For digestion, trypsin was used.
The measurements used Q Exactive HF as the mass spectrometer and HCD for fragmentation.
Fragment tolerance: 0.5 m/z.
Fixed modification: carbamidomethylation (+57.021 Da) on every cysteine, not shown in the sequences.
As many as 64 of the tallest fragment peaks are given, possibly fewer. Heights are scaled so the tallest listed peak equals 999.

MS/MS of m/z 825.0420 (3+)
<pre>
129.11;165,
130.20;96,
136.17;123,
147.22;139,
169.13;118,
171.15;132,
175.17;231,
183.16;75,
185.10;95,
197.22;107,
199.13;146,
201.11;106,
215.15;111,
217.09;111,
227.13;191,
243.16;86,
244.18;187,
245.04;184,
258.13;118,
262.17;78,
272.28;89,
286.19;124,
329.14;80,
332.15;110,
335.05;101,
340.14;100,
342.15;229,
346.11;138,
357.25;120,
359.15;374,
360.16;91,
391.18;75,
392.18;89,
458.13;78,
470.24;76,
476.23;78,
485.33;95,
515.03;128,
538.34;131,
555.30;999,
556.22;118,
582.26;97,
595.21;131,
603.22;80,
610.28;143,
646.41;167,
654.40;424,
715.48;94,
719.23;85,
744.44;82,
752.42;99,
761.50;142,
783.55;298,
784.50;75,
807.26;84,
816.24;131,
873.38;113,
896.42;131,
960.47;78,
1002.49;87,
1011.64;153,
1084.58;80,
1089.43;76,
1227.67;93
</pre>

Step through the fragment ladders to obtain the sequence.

The precursor ion at m/z 825.0420 carries charge 3+, so its neutral mass is 2472.104 Da.

y fragments, read from the C-terminus, starting with one water and one proton (19.018):
y1 175.17: +156.15 = R
y2 262.17: +87.00 = S
y3 359.15: +96.98 = P
y4 458.13: +98.98 = V
y5 555.30: +97.17 = P
y6 654.40: +99.10 = V
y7 783.55: +129.15 = E
y8 896.42: +112.87 = L/I
y9 1011.64: +115.22 = D
Intact peptide (MH+) less the final y ion: 1461.47 = residues not identified by this step

For the b series, read from the N-terminus and start from a proton (1.007):
b2 171.15: +170.14 = a gap that may be A + V, or G + L/I (this step gives no order)
b3 286.19: +115.04 = D
b4 357.25: +71.06 = A
b5 485.33: +128.08 = K/Q
b? 744.44: +259.11 = a gap that may be C(+57.02) + V, or K/Q + M (this step gives no order)
b? 873.38: +128.94 = E
b? 960.47: +87.09 = S
b? 1089.43: +128.96 = E

From b 1089.43, y 1011.64 and the neutral mass: 373.05 = residues not identified by this step

From these steps alone: [gap 170.14]DA(K/Q)[gap 259.11]ESE[gap 373.05]DLEVPVPSR. Read L as L or I.

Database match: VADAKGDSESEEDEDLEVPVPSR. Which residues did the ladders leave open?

170.14 = VA (calculated 170.106)
259.11 = GDS (calculated 259.080)
373.05 = EDE (calculated 373.112)
Its calculated mass is 2472.114 Da, and the precursor gives 2472.104.

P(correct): 99%
Fragment matches:
  171.15 b2
  175.17 y1
  243.16 b5^2+
  244.18 y2-18
  258.13 a3
  262.17 y2
  286.19 b3
  342.15 y3-17
  357.25 b4
  359.15 y3
  360.16 y3 isotope
  458.13 y4
  485.33 b5
  538.34 y5-17
  555.30 y5
  556.22 y5 isotope
  654.40 y6
  744.44 b8
  783.55 y7
  784.50 y7 isotope
  873.38 b9
  896.42 y8
  960.47 b10
  1011.64 y9
  1089.43 b11